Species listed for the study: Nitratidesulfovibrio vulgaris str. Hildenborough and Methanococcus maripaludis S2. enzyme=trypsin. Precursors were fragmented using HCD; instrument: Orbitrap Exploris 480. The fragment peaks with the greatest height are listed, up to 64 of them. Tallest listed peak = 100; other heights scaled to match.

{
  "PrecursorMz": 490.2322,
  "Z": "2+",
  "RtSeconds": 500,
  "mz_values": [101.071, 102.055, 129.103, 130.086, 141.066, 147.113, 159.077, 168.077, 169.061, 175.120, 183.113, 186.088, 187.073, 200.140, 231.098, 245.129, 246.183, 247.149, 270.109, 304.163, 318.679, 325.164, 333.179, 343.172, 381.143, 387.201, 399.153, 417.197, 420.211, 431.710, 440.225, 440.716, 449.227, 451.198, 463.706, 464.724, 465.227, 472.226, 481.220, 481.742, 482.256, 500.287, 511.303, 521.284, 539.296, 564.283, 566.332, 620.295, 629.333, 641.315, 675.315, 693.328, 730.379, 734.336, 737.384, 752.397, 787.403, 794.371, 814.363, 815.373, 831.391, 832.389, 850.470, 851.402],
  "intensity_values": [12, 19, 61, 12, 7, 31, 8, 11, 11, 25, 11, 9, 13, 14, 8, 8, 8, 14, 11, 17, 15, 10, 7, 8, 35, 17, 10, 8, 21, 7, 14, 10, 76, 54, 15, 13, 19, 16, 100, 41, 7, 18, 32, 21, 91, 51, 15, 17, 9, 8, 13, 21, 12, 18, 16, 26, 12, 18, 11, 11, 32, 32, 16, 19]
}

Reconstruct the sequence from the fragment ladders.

Charge 2+ and m/z 490.2322 put the neutral mass of the precursor at 978.450 Da.

y ladder, starting at 19.018 for water plus a proton, read from the C-terminus:
y1 175.120: +156.102 = R
y2 304.163: +129.043 = E
y3 451.198: +147.035 = M(+15.99)
y4 564.283: +113.085 = L/I
y5 693.328: +129.045 = E
y6 794.371: +101.043 = T
y7 851.402: +57.031 = G
What is left from the last y ion to MH+: 128.06 = Q

Result: QGTEIM(+15.99)ER, 978.444 Da (calculated). Caveat: nothing in these steps tells L from I.

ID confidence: 99%
Marked peaks: y1 = 175.120, y2 = 304.163, y3 = 451.198, y4 = 564.283, y5 = 693.328, y6 = 794.371, y7 = 851.402, b2 = 186.088, y3-64 = 387.201, y4-64 = 500.287, y5-18 = 675.315, y6-64 = 730.379, y7-64 = 787.403, y7-18^2 = 417.197, b2-18 = 168.077, b2-17 = 169.061, b3-17 = 270.109, b4-17 = 399.153, a1 = 101.071, imm E = 102.055
Further peaks fit a co-eluting peptide: EGRPVPPNAESGEK/3 at m/z 489.58, with y1 = 147.113, b2 = 187.073, y3 = 333.179, b3 = 343.172, y4 = 420.211, b4 = 440.225, b5 = 539.296, y6 = 620.295, y7 = 734.336, y8 = 831.391